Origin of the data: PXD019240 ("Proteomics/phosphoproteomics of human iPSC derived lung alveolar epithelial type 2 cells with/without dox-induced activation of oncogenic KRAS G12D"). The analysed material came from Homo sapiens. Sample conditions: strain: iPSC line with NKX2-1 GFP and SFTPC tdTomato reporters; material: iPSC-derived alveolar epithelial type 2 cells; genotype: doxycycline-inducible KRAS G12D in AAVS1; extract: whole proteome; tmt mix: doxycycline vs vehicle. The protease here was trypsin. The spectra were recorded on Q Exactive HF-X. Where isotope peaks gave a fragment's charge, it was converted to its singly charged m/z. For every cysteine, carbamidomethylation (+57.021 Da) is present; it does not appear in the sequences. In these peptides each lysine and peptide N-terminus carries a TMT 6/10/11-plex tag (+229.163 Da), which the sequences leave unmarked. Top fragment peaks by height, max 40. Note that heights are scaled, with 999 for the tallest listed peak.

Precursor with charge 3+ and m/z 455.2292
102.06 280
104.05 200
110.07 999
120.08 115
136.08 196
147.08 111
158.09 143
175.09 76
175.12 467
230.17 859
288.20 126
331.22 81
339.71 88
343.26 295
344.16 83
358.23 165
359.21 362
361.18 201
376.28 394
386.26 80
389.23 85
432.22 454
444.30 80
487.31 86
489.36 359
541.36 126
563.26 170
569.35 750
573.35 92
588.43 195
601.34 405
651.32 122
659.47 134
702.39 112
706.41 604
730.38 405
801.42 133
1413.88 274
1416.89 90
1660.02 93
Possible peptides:
- ELEEAMAGER, firm, 99%
Modified residues: only the fixed ones
Elemental formula: C53[13C]4H95N14[15N]O21S
Monoisotopic mass: 1362.6652 Da
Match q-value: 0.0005
Organism: Homo sapiens
Neutral mass: 1362.666 Da
Order not fixed by the main ion series: L2-E3, G8-E9
Explained peaks: 102.06 -> immonium E | 104.05 -> immonium M | 158.09 -> y1-17 | 175.12 -> y1 | 230.17 -> whole tag | 331.22 -> a1 | 344.16 -> y3-17 | 359.21 -> b1 | 361.18 -> y3 | 432.22 -> y4 | 444.30 -> a2 | 563.26 -> y5 | 573.35 -> a3 | 601.34 -> b3 | 702.39 -> a4 | 730.38 -> b4 | 801.42 -> b5